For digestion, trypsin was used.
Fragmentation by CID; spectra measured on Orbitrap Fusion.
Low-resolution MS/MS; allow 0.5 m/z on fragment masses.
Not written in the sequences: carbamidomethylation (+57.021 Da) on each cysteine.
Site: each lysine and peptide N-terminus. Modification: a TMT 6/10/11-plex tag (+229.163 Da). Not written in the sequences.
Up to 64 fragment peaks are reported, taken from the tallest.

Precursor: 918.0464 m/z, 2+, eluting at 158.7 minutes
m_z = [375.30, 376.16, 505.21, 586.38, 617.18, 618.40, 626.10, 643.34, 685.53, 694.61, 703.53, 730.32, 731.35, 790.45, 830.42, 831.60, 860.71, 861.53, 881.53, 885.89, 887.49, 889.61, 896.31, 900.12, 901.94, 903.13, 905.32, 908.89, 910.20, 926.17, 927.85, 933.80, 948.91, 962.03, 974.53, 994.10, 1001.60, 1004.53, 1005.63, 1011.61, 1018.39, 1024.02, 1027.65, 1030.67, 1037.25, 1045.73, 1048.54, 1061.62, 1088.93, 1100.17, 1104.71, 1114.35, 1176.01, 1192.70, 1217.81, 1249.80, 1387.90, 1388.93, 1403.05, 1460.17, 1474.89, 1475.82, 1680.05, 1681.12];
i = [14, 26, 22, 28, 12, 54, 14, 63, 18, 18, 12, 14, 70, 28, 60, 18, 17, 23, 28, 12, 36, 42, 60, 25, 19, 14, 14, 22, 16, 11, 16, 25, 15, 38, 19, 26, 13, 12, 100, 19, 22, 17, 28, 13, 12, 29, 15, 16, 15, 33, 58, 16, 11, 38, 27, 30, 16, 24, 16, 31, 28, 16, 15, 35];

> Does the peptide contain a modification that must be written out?
Nope.

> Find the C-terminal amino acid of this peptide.
K = lysine.

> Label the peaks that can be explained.
376.16 y1 | 586.38 y3 | 643.34 y4 | 790.45 y5 | 861.53 y6 | 1005.63 y8 | 1104.71 y9 | 1217.81 y10 | 1387.90 y12 | 694.61 y12++ | 1474.89 y13 | 505.21 b3 | 618.40 b4 | 731.35 b5 | 830.42 b6 | 887.49 b7 | 974.53 b8 | 1045.73 b9 | 1192.70 b10 | 1249.80 b11 | 1027.65 b9-H2O | 703.53 a5 | 908.89 p-H2O++ | 831.60 b6 iso1 | 1475.82 y13 iso1

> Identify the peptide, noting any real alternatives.
MSGLIVGSAFGPIK (99%)

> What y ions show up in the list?
y1, y3, y4, y5, y6, y8, y9, y10, y12 and y13.

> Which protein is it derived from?
General transcription factor 3C polypeptide 4 (GTF3C4, Q9UKN8), residues 328 to 341.

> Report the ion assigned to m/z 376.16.
The signal at m/z 376.16 corresponds to y1, namely the last residue (K), charge 1+.